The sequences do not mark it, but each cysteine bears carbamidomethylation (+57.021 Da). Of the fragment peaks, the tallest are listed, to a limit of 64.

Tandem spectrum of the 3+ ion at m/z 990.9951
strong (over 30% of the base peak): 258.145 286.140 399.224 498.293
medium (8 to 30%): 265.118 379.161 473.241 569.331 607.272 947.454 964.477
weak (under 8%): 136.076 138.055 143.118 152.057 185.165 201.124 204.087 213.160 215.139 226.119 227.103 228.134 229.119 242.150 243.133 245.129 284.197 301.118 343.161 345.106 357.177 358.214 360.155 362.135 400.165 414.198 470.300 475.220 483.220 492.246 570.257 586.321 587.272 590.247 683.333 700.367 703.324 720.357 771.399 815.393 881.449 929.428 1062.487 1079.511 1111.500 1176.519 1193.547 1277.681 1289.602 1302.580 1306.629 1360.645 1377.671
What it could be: unidentified
Measured neutral mass: 2969.963 Da

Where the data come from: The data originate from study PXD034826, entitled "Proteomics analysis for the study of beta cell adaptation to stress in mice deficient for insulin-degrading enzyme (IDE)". Organism: Mus musculus. Sample conditions: strain: NOD; material: pancreatic islets. Peptides were generated by digestion with trypsin. Acquired on timsTOF. Processing: isotope clusters collapsed and converted to charge 1; other peaks left as measured.